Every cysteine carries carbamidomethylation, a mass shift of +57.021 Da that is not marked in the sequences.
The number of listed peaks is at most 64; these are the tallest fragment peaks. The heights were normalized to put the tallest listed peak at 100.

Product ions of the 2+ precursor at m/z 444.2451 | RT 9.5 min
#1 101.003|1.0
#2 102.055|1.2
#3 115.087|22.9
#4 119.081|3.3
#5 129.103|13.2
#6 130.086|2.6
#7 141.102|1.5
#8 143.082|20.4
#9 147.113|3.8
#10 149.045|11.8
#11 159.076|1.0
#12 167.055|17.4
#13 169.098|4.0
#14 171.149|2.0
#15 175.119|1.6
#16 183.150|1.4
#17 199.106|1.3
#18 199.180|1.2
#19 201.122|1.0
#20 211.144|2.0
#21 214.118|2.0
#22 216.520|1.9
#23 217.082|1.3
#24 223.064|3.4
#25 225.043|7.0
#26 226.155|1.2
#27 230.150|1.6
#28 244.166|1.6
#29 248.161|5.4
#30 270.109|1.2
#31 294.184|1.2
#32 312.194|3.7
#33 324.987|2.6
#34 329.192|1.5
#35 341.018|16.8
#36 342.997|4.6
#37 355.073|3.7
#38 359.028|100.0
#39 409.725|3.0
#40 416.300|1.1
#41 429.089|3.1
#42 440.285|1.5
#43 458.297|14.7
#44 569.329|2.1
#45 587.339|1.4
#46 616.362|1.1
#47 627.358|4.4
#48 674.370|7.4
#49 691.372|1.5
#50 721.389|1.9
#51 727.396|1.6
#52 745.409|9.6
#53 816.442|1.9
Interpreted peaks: 147.113 [y1 +K], 248.161 [y2 +T], 458.297 [y4 +PL], 587.339 [y5 +E], 674.370 [y6 +S], 745.409 [y7 +A], 816.442 [y8 +A], 143.082 [b2 +AA], 214.118 [b3 +A], 129.103 [y1-H2O], 130.086 [y1-NH3], 230.150 [y2-H2O], 440.285 [y4-H2O], 569.329 [y5-H2O], 727.396 [y7-H2O], 115.087 [a2], 294.184 [internal PLT-H2O], 312.194 [internal PLT], 102.055 [imm E]
Candidate peptides:
1. AAASEPLTK (99%)
Chemical formula: C38H66N10O14
Theoretical neutral mass: 886.4760 Da
Share of listed intensity explained: 36%
Backbone bonds with an ion: 7 of 8
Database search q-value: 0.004
Measured neutral mass: 886.476 Da
Residues whose order the peaks leave open: P6-L7

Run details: Species of origin: Anncaliia algerae. Experimental condition: material: purified polar tubes from germinated spores; extract: 2.5% SDS extract. Protein digestion was performed with trypsin. The fragmentation method was HCD, and the measurements were made on Q Exactive HF.